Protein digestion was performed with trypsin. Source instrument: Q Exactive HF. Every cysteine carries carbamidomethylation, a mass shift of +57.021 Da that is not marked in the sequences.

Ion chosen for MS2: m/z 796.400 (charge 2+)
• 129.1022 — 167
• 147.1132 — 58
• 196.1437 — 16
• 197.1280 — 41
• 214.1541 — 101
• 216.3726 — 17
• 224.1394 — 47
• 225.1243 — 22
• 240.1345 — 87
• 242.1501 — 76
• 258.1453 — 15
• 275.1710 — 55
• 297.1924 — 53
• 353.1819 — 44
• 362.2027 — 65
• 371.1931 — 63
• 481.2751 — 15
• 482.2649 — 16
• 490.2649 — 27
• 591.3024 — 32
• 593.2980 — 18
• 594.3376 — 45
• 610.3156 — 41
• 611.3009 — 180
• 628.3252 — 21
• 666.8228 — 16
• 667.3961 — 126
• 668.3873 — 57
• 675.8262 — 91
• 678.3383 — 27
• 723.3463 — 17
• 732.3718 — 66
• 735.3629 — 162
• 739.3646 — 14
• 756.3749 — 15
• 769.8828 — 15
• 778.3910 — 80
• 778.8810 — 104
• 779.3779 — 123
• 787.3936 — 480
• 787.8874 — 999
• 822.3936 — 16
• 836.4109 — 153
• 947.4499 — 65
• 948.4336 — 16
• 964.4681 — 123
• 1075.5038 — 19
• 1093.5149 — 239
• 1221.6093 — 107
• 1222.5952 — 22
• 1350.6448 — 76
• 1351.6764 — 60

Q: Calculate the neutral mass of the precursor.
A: Neutral mass = 2 × (m/z − 1.00728) = 1590.785 Da.

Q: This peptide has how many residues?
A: Its length is 16 residues.

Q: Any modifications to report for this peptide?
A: No, none to report.

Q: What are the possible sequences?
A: QLEKEQTGSTGASGAK
Confidence in the match: 99%

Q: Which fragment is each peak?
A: y1 at 147.1132, y3 at 275.1710, y4 at 362.2027, y6 at 490.2649, y7 at 591.3024, y8 at 678.3383, y9 at 735.3629, y10 at 836.4109, y11 at 964.4681, y12 at 1093.5149, y13 at 1221.6093, y13^2+ at 611.3009, y14 at 1350.6448, y14^2+ at 675.8262, y15^2+ at 732.3718, b2 at 242.1501, b3 at 371.1931, b5 at 628.3252, b6 at 756.3749, b15^2+ at 723.3463, y1-18 at 129.1022, y3-17 at 258.1453, y11-17 at 947.4499, y12-18 at 1075.5038, y14-18^2+ at 666.8228, b2-18 at 224.1394, b2-17 at 225.1243, b3-18 at 353.1819, b4-18 at 481.2751, b4-17 at 482.2649, b5-18 at 610.3156, b6-17 at 739.3646, a2 at 214.1541, parent-18^2+ at 787.3936, parent-17^2+ at 787.8874

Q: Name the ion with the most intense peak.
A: Identity of m/z 787.8874: parent-17^2+ - the whole peptide after loss of ammonia.

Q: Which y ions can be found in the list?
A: y1, y3, y4, y6, y7, y8, y9, y10, y11, y12, y13, y14 and y15.